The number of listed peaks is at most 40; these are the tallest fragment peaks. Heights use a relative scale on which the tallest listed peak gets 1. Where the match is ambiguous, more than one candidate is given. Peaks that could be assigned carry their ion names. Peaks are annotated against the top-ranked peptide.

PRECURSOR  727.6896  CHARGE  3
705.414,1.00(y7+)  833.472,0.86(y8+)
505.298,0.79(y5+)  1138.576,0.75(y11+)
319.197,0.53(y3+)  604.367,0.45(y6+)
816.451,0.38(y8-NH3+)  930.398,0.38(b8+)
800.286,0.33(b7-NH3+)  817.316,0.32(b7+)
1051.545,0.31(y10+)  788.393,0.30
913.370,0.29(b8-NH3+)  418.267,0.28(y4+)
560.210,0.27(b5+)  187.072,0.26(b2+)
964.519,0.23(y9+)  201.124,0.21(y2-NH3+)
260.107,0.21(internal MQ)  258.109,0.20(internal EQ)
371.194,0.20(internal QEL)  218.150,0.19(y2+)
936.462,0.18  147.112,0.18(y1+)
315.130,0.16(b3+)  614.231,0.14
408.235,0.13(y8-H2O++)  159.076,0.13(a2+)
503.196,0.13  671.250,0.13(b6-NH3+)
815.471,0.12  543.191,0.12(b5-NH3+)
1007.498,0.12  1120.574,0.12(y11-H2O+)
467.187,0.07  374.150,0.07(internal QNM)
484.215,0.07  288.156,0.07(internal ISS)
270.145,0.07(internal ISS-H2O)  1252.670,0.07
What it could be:
1. GEQNMQELISSMQTVSVTAK, 99%
Modifications: none | Molecular formula: C89H153N25O34S2 | Monoisotopic mass: 2180.0453 Da | Error: +0.8 ppm | Explained intensity: 89% | Bond coverage: 16 of 19 | Order not fixed by the main ion series: G1-E2, N4-M5, Q6-E7

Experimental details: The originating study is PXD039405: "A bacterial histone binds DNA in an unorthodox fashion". Conditions of this sample: organism: Bdellovibrio bacteriovorus; material: cells; extract: whole cell extract; method: Q Exactive, HCD, 120 min gradient. Digestion of the proteins employed trypsin. The technique used to fragment the peptides was HCD.